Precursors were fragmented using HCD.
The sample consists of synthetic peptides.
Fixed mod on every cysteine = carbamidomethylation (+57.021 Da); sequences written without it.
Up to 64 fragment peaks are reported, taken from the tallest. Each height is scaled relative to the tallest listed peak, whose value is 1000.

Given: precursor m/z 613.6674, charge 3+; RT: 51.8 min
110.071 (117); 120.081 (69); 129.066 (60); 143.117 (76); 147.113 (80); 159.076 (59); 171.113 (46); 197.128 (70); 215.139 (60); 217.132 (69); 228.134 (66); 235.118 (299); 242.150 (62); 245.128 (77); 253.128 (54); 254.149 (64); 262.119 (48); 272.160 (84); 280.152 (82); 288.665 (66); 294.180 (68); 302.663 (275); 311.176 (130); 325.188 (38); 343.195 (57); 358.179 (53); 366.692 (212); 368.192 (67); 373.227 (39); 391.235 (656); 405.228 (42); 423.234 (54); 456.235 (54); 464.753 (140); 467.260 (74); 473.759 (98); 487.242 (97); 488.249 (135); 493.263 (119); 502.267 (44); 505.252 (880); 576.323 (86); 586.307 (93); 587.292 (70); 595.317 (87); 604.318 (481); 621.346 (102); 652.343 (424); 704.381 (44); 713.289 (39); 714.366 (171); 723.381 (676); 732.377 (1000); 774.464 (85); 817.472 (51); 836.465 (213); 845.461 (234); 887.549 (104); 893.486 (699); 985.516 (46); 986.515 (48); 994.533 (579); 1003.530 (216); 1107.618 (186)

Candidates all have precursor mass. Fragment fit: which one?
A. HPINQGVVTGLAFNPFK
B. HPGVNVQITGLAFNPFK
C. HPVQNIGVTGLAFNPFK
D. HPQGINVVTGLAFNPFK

B = HPGVNVQITGLAFNPFK. Ion types: b and y; matched: 14 for A, 21 for B, 14 for C and 14 for D.

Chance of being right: 99%
Peak annotations: {"147.113": "y1", "294.180": "y2", "391.235": "y3", "652.343": "y5", "723.381": "y6", "836.465": "y7", "893.486": "y8", "994.533": "y9", "1107.618": "y10", "235.118": "b2", "505.252": "b5", "253.128": "b5(2+)", "604.318": "b6", "302.663": "b6(2+)", "732.377": "b7", "366.692": "b7(2+)", "845.461": "b8", "423.234": "b8(2+)", "473.759": "b9(2+)", "1003.530": "b10", "502.267": "b10(2+)", "488.249": "y4-17", "487.242": "b5-18", "586.307": "b6-18", "587.292": "b6-17", "714.366": "b7-18", "358.179": "b7-17(2+)", "464.753": "b9-18(2+)", "985.516": "b10-18", "493.263": "b10-18(2+)", "576.323": "a6", "704.381": "a7", "143.117": "int(GL-28)", "159.076": "int(TG)", "171.113": "int(GL)", "197.128": "int(IT-18)", "215.139": "int(IT)", "217.132": "int(PF-28)", "228.134": "int(VQ)", "242.150": "int(QI)", "245.128": "int(PF)", "254.149": "int(PGV)", "262.119": "int(FN)", "272.160": "int(ITG)", "325.188": "int(QIT-18)", "343.195": "int(QIT)", "368.192": "int(PGVN)", "467.260": "int(PGVNV)", "595.317": "int(PGVNVQ)", "110.071": "imm(H)", "120.081": "imm(F)", "986.515": "b10-18 M+1"}